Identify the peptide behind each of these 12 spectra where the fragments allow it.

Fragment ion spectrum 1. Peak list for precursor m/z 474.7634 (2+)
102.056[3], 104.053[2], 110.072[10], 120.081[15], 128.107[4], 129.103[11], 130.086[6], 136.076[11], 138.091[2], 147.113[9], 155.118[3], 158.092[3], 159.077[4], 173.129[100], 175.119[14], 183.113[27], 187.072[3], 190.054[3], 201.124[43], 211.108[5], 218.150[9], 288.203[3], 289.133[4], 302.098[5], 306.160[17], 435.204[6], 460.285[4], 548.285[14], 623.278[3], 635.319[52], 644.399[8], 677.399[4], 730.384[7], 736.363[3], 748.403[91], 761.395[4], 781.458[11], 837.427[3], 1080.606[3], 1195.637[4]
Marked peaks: y(1) = 175.12, y(2) = 306.16, y(3) = 435.20, y(4) = 548.29, y(5) = 635.32, y(6) = 748.40, b(2) = 201.12, y(1)-NH3 = 158.09, y(2)-NH3 = 289.13, b(2)-H2O = 183.11, a(2) = 173.13, imm. E = 102.06, imm. M = 104.05
Match: SILSLEMR, very strong, 99%

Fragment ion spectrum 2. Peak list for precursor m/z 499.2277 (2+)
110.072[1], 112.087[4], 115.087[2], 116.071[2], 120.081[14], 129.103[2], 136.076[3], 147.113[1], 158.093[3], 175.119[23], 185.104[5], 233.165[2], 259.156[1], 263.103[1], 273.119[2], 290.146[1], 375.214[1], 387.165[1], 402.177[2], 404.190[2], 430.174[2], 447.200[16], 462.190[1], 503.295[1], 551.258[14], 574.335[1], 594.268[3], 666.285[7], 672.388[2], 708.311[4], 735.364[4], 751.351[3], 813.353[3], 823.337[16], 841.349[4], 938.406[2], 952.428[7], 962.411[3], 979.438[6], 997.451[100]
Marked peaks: none made
Match: none found

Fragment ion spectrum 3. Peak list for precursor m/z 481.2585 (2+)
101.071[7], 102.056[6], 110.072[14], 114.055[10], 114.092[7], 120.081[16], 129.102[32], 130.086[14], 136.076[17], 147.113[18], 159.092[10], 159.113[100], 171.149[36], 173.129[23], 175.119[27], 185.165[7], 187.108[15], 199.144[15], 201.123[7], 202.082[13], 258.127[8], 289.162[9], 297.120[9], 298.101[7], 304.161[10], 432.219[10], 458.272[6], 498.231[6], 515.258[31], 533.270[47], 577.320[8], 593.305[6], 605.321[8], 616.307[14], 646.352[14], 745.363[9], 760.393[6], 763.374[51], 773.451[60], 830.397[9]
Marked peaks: y(1) = 175.12, y(2) = 289.16, y(4) = 515.26, y(5) = 616.31, y(6) = 763.37, b(2) = 199.14, y(4)-NH3 = 498.23, y(6)-H2O = 745.36, a(2) = 171.15, imm. E = 102.06, imm. F = 120.08
Match: VVFTPENR, strong, 90%

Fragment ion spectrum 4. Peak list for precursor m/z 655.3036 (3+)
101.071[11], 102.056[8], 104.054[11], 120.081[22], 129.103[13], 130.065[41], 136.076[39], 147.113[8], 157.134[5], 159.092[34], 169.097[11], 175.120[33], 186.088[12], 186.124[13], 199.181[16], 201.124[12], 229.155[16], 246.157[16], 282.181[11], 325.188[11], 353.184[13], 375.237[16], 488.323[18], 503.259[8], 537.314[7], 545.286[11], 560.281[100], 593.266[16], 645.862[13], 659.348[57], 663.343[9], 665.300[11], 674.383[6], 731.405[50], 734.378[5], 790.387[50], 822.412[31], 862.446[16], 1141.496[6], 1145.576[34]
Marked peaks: none made
Match: no peptide assigned

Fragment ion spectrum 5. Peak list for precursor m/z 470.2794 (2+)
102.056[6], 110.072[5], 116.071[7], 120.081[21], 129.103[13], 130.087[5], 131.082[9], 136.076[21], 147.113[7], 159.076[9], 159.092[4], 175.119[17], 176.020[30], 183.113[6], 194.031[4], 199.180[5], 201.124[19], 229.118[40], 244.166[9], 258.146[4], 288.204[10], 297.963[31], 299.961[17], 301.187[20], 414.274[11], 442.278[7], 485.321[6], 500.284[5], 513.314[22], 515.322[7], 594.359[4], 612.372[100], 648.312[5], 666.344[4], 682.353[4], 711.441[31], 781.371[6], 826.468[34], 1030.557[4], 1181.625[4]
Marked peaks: y(1) = 147.11, y(2) = 244.17, y(4) = 414.27, y(7) = 711.44, y(8) = 826.47, b(2) = 229.12, y(1)-H2O = 129.10, y(1)-NH3 = 130.09, a(2) = 201.12, internal-ISG = 258.15
Match: LDPISGLPK, strong, 85%

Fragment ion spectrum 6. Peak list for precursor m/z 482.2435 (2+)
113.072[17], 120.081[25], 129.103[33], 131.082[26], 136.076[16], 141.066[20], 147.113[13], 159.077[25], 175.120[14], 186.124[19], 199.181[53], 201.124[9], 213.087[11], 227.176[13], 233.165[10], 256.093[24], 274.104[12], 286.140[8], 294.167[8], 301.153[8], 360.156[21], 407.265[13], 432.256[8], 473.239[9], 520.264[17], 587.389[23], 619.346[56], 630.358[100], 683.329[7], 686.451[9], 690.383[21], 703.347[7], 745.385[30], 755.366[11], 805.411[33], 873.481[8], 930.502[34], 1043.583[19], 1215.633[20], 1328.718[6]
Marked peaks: y(1) = 147.11, y(3) = 407.27, y(5) = 619.35, y(6) = 690.38, y(7) = 805.41, b(2) = 159.08, b(3) = 274.10, y(1)-H2O = 129.10, b(2)-H2O = 141.07, b(3)-H2O = 256.09, a(2) = 131.08, p-H2O++ = 473.24, internal-PDF = 360.16, imm. F = 120.08
Match: GTDAPDFLK, strong, 90%

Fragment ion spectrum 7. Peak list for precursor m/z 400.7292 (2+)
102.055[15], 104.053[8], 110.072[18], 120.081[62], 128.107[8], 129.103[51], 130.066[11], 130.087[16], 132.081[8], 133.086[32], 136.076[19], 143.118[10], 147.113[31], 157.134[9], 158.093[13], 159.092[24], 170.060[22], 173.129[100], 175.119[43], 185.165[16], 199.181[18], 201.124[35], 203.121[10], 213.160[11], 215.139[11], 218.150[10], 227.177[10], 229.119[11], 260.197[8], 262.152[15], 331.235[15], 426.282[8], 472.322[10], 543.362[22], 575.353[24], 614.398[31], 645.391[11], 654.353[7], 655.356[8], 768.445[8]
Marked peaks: none made
Match: no confident match

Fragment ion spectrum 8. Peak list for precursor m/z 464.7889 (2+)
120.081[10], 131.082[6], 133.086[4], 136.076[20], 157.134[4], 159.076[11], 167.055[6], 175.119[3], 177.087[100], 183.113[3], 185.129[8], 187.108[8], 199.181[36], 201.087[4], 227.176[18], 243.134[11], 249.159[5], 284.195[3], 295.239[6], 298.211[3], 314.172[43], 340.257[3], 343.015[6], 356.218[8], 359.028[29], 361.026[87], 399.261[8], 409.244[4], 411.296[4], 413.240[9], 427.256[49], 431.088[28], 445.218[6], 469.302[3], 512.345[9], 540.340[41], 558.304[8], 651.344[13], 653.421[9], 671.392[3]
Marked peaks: y(2) = 177.09, b(2) = 227.18, b(3) = 340.26, b(4) = 469.30, b(5) = 540.34, b(6) = 653.42, y(2)-H2O = 159.08, a(2) = 199.18, a(5) = 512.35, internal-ALV = 284.20, internal-LEA = 314.17, internal-ILE = 356.22, internal-EALV = 413.24, internal-ILEA = 427.26
Match: IILEALVSA, strong, 85%

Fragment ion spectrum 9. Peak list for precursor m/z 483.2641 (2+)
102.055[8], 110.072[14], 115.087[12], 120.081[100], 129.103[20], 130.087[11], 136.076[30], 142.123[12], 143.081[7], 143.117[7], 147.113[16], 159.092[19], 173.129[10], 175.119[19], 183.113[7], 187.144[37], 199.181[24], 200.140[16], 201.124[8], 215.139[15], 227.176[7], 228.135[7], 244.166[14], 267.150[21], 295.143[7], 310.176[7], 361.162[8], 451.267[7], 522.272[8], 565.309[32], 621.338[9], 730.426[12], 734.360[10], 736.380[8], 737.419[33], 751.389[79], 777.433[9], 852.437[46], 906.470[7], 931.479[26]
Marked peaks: y(1) = 175.12, y(3) = 451.27, y(4) = 565.31, y(5) = 751.39, y(6) = 852.44, b(2) = 215.14, y(5)-NH3 = 734.36, a(2) = 187.14, imm. Y = 136.08, imm. W = 159.09
Match: ITWNYIR, strong, 85%

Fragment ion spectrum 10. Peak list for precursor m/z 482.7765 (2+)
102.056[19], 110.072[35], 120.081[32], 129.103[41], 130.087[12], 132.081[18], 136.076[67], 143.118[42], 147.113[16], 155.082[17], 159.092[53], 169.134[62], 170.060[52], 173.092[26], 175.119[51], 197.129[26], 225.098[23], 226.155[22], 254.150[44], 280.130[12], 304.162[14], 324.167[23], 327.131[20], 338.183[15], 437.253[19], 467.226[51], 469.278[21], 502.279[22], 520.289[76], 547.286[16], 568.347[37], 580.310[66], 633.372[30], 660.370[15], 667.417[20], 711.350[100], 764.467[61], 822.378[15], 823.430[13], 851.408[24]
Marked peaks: y(4) = 469.28, y(5) = 568.35, y(6) = 667.42, y(7) = 764.47, b(3)-H2O = 280.13, a(1) = 102.06, a(2) = 173.09, imm. H = 110.07
Match: EAPVVSHII, strong, 90%

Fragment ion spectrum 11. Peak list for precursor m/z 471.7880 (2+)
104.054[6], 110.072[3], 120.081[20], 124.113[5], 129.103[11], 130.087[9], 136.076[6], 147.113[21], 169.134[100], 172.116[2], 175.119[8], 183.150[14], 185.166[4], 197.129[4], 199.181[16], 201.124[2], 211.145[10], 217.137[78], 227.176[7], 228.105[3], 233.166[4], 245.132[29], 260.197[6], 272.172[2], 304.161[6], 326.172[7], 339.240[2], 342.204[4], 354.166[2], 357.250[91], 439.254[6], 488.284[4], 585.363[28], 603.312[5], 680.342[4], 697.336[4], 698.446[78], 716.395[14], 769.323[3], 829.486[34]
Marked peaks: y(1) = 147.11, y(2) = 260.20, y(3) = 357.25, y(5) = 585.36, y(6) = 698.45, y(7) = 829.49, b(2) = 245.13, y(1)-H2O = 129.10, y(1)-NH3 = 130.09, y(3)-H2O = 339.24, a(2) = 217.14, internal-PI-CO = 183.15, internal-II-CO = 199.18, internal-PI = 211.15, internal-II = 227.18, internal-IDP = 326.17, internal-IID = 342.20, internal-IIDP = 439.25, imm. M = 104.05
Match: LMIIDPIK, strong, 95%

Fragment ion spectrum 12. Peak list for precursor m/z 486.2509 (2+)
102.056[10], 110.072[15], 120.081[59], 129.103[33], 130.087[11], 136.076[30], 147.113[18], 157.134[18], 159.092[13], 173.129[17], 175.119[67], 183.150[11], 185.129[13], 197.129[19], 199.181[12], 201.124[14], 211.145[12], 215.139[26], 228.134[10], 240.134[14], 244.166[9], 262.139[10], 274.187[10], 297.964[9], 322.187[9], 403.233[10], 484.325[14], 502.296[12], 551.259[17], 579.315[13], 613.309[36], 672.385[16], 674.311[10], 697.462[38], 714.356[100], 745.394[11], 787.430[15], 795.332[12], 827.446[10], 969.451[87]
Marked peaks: y(1) = 175.12, y(2) = 322.19, y(4) = 613.31, y(5) = 714.36, y(6) = 827.45, b(3)-H2O = 240.13, imm. F = 120.08, imm. Y = 136.08
Match: GSITQYFR, strong, 90%

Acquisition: In terms of species, the sample is from Trypanosoma brucei. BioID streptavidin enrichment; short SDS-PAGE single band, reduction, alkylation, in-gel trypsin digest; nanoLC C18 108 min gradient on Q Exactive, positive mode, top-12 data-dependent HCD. Protease: trypsin. The instrument used was Q Exactive. Note that fragments of known charge are reported as if singly charged.